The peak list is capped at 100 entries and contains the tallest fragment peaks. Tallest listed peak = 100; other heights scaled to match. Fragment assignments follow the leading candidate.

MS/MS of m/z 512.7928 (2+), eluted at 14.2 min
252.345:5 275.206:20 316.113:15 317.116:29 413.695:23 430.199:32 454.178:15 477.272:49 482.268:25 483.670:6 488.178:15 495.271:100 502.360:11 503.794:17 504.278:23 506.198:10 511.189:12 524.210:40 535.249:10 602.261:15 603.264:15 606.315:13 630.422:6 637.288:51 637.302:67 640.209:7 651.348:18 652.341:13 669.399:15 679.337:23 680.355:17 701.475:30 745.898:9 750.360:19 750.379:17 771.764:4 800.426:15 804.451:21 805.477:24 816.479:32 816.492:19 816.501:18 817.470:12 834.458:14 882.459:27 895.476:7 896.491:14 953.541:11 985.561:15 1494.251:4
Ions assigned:
275.206  y2
630.422  y5
816.479  y7
953.541  y8
477.272  y8 2+
524.210  b5
637.288  b6
750.379  b7
506.198  b5-H2O
503.794  parent-H2O 2+
504.278  parent-NH3 2+
316.113  DAE internal
Top candidate: AHDAELIKK (secure, 98%)
Theoretical neutral mass: 1023.5713 Da | Precursor mass error: -0.2 ppm | Explained intensity: 28%

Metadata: Organism(s): Candidatus Lokiarchaeum ossiferum. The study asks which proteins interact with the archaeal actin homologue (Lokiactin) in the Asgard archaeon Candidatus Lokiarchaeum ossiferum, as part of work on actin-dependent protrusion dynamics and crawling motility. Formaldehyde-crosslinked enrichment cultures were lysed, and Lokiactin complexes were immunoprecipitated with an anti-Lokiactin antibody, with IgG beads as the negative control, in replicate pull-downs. Sample conditions: material: formaldehyde-crosslinked cell lysate; treatment: IgG beads (control); extract: immunoprecipitation, on-bead digest. Digest: trypsin. For these measurements the instrument was timsTOF HT.